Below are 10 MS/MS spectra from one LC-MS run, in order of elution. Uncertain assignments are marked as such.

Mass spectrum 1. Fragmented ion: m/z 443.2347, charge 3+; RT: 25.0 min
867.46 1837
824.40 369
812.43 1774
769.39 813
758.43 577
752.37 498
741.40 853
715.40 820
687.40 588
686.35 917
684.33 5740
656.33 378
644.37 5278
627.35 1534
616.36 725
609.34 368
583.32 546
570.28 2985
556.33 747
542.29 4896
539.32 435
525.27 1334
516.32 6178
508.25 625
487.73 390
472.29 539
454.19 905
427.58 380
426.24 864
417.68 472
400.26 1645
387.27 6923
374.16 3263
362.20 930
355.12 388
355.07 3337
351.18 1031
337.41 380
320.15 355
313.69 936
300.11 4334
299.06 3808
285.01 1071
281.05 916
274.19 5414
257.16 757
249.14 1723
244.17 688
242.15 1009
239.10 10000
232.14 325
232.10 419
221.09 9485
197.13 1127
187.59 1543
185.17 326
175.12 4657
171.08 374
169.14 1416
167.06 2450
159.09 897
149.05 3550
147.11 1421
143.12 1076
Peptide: [+57.0215]-C[+57.0215]RPVNQEIVR (fair, 70%)
Identified fragments:
175.12	y1+
274.19	y2+
387.27	y3+
516.32	y4+
644.37	y5+
758.43	y6+
374.16	b2+
187.59	b2++
570.28	b4+
684.33	b5+
257.16	y2-NH3+
627.35	y5-NH3+
313.69	y5-H2O++
741.40	y6-NH3+
454.19	b3-NH3+
542.29	a4+
656.33	a5+

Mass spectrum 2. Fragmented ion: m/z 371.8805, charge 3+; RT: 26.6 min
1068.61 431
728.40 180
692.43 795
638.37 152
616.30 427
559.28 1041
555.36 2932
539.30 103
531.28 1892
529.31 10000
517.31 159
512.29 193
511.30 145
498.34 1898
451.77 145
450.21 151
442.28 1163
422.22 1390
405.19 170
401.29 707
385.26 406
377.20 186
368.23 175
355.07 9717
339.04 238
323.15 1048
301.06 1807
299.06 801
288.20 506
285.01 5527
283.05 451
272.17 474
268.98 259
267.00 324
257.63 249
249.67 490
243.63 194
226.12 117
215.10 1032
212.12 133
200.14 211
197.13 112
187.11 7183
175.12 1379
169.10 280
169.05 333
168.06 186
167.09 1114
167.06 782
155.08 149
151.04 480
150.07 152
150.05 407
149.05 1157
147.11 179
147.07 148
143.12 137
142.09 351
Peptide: H[+57.0215]QVHGPLLR (speculative, 35%); alternatively [+57.0215]-HQVHGPLLR (speculative, 35%)
Localization is not certain.
Identified fragments, assuming the first:
175.12	y1+
288.20	y2+
401.29	y3+
498.34	y4+
249.67	y4++
555.36	y5+
692.43	y6+
323.15	b2+
422.22	b3+
559.28	b4+
616.30	b5+
405.19	b3-NH3+
167.09	a1+
531.28	a4+

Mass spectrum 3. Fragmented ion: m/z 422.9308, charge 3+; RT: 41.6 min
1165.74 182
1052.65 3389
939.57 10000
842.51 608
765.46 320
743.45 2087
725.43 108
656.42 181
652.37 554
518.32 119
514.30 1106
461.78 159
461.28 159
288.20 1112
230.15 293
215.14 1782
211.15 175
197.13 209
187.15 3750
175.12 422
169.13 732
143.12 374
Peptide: TLLPVSK[+14.0157]PEIR (good, 90%)
Molecular formula: C58H103N15O16
Calculated mass: 1265.7707 Da
Mass error: -0.1 ppm
Explained intensity: 94%
Residues the ladder does not order: P8-E9
Identified fragments:
175.12	y1+
288.20	y2+
514.30	y4+
656.42	y5+
743.45	y6+
842.51	y7+
939.57	y8+
1052.65	y9+
1165.74	y10+
215.14	b2+
461.28	y8-H2O++
461.78	y8-NH3++
518.32	y9-NH3++
197.13	b2-H2O+
187.15	a2+
211.15	int(LP)
230.15	int(SK[+14.0157])
652.37	int(PVSK[+14.0157]PE)

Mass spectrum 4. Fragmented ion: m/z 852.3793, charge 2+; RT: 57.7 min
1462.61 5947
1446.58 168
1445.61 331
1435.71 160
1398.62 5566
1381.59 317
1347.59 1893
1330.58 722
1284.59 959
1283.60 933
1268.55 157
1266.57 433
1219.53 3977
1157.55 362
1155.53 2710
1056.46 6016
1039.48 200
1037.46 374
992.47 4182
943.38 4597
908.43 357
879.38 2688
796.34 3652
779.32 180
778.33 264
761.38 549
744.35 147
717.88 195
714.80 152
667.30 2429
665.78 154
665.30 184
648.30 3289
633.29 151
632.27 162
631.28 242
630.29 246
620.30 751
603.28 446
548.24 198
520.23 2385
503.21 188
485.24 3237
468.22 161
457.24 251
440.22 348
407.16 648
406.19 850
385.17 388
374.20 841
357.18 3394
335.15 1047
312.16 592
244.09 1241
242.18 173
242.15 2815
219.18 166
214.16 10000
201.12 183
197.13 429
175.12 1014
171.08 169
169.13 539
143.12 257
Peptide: [+57.0215]-ALDQYLM[+15.9949]EFNAC[+57.0215]R (tentative, 60%)
Identified fragments:
175.12	y1+
335.15	y2+
406.19	y3+
520.23	y4+
667.30	y5+
796.34	y6+
943.38	y7+
1056.46	y8+
1219.53	y9+
1347.59	y10+
1462.61	y11+
242.15	b2+
357.18	b3+
485.24	b4+
648.30	b5+
761.38	b6+
908.43	b7+
1037.46	b8+
778.33	y6-H2O+
779.32	y6-NH3+
879.38	y7-CH4SO+
992.47	y8-CH4SO+
1155.53	y9-CH4SO+
1330.58	y10-NH3+
665.30	y10-H2O++
665.78	y10-NH3++
1398.62	y11-CH4SO+
468.22	b4-NH3+
630.29	b5-H2O+
631.28	b5-NH3+
214.16	a2+
457.24	a4+
620.30	a5+
244.09	int(DQ)

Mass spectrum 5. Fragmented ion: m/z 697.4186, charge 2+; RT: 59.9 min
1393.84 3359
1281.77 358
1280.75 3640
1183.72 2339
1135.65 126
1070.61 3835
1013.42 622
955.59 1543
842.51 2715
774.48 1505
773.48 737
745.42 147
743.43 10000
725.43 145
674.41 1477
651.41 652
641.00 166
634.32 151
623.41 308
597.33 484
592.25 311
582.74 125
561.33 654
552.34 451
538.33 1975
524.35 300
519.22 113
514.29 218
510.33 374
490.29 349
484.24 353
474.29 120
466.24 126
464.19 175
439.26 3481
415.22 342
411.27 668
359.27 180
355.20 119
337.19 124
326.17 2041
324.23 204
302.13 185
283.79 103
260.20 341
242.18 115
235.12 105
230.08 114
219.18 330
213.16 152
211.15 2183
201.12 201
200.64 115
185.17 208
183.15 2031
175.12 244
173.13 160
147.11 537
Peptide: IPLDLVPK[+27.9949]TEIK (good, 90%)
Molecular formula: C65H112N14O19
Calculated mass: 1392.8228 Da
Mass error: -0.1 ppm
Explained intensity: 78%
Residues the ladder does not order: P7-K8, T9-E10
Identified fragments:
147.11	y1+
260.20	y2+
490.29	y4+
743.43	y6+
842.51	y7+
955.59	y8+
1070.61	y9+
1280.75	y11+
211.15	b2+
324.23	b3+
439.26	b4+
552.34	b5+
651.41	b6+
183.15	a2+
411.27	a4+
524.35	a5+
623.41	a6+
1393.84	prec+
185.17	int(LV-CO)
213.16	int(LV)
326.17	int(PLD)
337.19	int(PK[+27.9949]T-H2O)
355.20	int(PK[+27.9949]T)
484.24	int(PK[+27.9949]TE)
538.33	int(PLDLV)
597.33	int(PK[+27.9949]TEI)

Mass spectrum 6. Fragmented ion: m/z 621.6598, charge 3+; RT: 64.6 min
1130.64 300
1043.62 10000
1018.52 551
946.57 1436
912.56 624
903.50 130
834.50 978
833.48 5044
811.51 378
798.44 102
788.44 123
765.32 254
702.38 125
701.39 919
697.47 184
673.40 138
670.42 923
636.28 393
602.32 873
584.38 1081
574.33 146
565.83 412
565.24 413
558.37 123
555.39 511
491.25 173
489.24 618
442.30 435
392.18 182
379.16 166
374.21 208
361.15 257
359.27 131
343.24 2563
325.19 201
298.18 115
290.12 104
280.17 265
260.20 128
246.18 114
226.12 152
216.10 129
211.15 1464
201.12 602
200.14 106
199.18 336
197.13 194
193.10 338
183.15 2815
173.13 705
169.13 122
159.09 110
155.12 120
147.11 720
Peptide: [+57.0215]-YSAWAESVTNLPQVIK (tentative, 40%)
Identified fragments:
147.11	y1+
260.20	y2+
359.27	y3+
584.38	y5+
697.47	y6+
811.51	y7+
912.56	y8+
379.16	b3+
565.24	b4+
636.28	b5+
765.32	b6+
290.12	b2-H2O+
361.15	b3-H2O+
193.10	a1+
159.09	Imm-W

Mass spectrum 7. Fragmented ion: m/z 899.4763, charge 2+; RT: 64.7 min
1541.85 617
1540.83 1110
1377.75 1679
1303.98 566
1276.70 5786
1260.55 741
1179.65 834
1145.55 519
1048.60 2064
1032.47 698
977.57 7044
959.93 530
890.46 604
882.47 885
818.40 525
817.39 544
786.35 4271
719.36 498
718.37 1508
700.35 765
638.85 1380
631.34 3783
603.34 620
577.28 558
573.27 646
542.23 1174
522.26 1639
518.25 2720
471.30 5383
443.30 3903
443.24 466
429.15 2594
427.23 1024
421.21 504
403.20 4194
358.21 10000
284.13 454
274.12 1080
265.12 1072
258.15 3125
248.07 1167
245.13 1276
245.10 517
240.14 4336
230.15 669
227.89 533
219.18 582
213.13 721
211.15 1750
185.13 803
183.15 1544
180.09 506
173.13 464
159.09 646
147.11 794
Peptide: [+57.0215]-VTYTPMAPGSYLISIK (tentative, 40%)
Identified fragments:
147.11	y1+
977.57	y9+
1048.60	y10+
1179.65	y11+
1276.70	y12+
638.85	y12++
1377.75	y13+
1540.83	y14+
258.15	b2+
421.21	b3+
522.26	b4+
240.14	b2-H2O+
403.20	b3-H2O+
230.15	a2+

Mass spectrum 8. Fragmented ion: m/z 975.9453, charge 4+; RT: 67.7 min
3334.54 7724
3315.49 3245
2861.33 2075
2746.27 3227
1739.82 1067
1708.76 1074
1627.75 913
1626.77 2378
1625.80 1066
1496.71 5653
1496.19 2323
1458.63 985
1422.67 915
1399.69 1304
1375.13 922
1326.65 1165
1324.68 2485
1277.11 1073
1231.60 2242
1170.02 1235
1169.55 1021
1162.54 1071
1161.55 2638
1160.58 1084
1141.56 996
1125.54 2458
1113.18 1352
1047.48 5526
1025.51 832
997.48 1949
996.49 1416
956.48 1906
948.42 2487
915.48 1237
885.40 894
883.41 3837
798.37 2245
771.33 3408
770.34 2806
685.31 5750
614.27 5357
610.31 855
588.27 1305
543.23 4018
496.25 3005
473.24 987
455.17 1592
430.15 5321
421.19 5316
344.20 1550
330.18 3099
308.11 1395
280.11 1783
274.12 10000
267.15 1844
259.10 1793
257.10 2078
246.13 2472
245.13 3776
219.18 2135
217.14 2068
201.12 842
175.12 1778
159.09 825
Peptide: LC[+57.0215]FFPFVENGHSESSGQ[+0.9840]THLEGDTVQIIC[+57.0215]NTGYR (tentative, 40%); alternatively LC[+57.0215]FFPFVEN[+0.9840]GHSESSGQTHLEGDTVQIIC[+57.0215]NTGYR (speculative, 25%); alternatively LC[+57.0215]FFPFVENGHSESSGQTHLEGDTVQ[+0.9840]IIC[+57.0215]NTGYR (speculative, 10%)
Localization is not certain.
Identified fragments, assuming the first:
175.12	y1+
496.25	y4+
610.31	y5+
770.34	y6+
883.41	y7+
996.49	y8+
1324.68	y11+
1496.71	y13+
1625.80	y14+
1125.54	y20++
1277.11	y23++
2861.33	y26+
274.12	b2+
421.19	b3+
1169.55	b31+++
1422.67	y12-NH3+
3315.49	y30-H2O+
246.13	a2+
344.20	int(PFV)
473.24	int(PFVE)

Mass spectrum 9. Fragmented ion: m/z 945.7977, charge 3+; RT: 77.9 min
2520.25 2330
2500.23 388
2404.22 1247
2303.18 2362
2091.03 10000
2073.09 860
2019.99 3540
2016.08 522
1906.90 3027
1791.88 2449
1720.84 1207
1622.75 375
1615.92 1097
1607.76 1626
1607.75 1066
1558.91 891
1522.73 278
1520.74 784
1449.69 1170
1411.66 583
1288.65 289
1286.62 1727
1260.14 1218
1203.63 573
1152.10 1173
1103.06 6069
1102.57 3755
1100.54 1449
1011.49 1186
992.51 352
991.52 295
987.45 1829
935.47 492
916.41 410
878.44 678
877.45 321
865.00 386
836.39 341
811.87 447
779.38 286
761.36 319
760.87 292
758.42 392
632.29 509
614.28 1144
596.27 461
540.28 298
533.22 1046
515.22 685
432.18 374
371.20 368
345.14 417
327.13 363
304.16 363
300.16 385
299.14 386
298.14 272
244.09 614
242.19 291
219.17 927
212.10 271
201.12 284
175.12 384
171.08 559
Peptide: STQDTVIALDALSAYWIASH[+57.0215]TTEER (fair, 65%); alternatively STQDTVIALDALSAYWIASHTTE[+57.0215]ER (speculative, 10%)
Localization is not certain.
Identified fragments, assuming the first:
175.12	y1+
304.16	y2+
916.41	y7+
987.45	y8+
1100.54	y9+
1286.62	y10+
1449.69	y11+
1520.74	y12+
760.87	y12++
1607.75	y13+
1720.84	y14+
1791.88	y15+
1906.90	y16+
2019.99	y17+
2091.03	y18+
1102.57	y19++
2303.18	y20+
1152.10	y20++
2404.22	y21+
1260.14	y22++
432.18	b4+
533.22	b5+
632.29	b6+
171.08	b2-H2O+
299.14	b3-H2O+
515.22	b5-H2O+
614.28	b6-H2O+
201.12	int(TV)
244.09	int(QD)
300.16	int(ALD)
327.13	int(TQD-H2O)
345.14	int(TQD)
371.20	int(ALDA)

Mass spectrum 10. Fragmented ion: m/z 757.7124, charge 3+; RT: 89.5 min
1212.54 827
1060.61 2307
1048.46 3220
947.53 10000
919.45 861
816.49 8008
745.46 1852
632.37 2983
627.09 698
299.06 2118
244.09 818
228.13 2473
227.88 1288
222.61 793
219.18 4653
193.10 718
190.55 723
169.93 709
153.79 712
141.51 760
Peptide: VQLSNDFDEYIMAIE[+14.0157]QTIK (speculative, 25%); alternatively VQLSNDFDEYIMAIEQTIK[+14.0157] (speculative, 10%)
Localization is not certain.
Identified fragments, assuming the first:
632.37	y5+
745.46	y6+
816.49	y7+
947.53	y8+
1060.61	y9+
228.13	b2+
1048.46	b9+

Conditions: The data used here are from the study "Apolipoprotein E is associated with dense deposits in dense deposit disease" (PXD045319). The sample under study is from Homo sapiens. Sample details: material: laser-microdissected glomeruli (FFPE kidney biopsy); clinical group: dense deposit disease. Protein digestion was performed with trypsin.